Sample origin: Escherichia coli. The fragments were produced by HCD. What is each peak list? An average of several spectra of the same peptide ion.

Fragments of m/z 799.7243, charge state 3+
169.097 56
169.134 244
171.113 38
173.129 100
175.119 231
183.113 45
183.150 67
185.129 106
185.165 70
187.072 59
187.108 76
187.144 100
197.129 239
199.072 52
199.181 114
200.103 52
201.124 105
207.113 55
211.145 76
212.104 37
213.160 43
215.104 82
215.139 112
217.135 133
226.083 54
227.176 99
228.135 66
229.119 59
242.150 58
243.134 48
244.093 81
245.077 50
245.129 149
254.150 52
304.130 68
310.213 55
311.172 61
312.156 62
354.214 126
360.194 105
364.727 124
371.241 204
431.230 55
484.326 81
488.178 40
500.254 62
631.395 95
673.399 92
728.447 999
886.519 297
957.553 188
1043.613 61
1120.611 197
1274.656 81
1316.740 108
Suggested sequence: ENFDEWM(+15.99)IPVYASAPFIPVR, probability 0.98
Elemental formula: C113H161N25O31S; Theoretical neutral mass: 2396.1511 Da; Bond coverage: 10 of 19
Fragment ions:
ion	m/z
internal AP	169.097
internal PV-CO	169.134
y1	175.119
internal IP-CO	183.150
internal PV	197.129
internal IP	211.145
internal PF-CO	217.135
b2-H2O	226.083
b2	244.093
internal DE	245.077
internal PF	245.129
internal IPV	310.213
y3-NH3	354.214
internal PVY	360.194
y6++	364.727
y3	371.241
internal PVYA	431.230
y4	484.326
b4-H2O	488.178
y5	631.395
y6	728.447
y8	886.519
y9	957.553
y10	1120.611
y12	1316.740